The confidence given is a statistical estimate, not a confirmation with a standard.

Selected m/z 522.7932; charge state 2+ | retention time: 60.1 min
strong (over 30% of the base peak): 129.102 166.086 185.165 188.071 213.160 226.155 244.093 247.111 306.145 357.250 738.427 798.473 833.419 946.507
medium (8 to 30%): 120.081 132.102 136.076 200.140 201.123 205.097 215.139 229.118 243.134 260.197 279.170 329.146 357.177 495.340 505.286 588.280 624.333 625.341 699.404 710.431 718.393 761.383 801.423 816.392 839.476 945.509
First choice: VM(ox)VDNIPKL - almost certain
Chemical formula: C46H81N11O14S
Intensity explained: 21%
Bonds covered: 6 of 8
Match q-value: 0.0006
Protein's organism: Homo sapiens
Observed mass: 1043.572 Da
Residues whose order the peaks leave open: D4-I6
Explained peaks:
y1+	132.102
b2+	247.111
y2+	260.197
y3+	357.250
b6-CH4SO+	624.333
y6+	699.404
y7+	798.473
y8+	945.509

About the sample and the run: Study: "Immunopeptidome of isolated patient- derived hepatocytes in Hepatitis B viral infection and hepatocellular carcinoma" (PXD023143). This one is from Homo sapiens. Recorded for this sample: extract: HLA-I bound peptides (immunoprecipitation). The samples were not digested with a protease. Instrument: Orbitrap Fusion Lumos (fragmentation by HCD).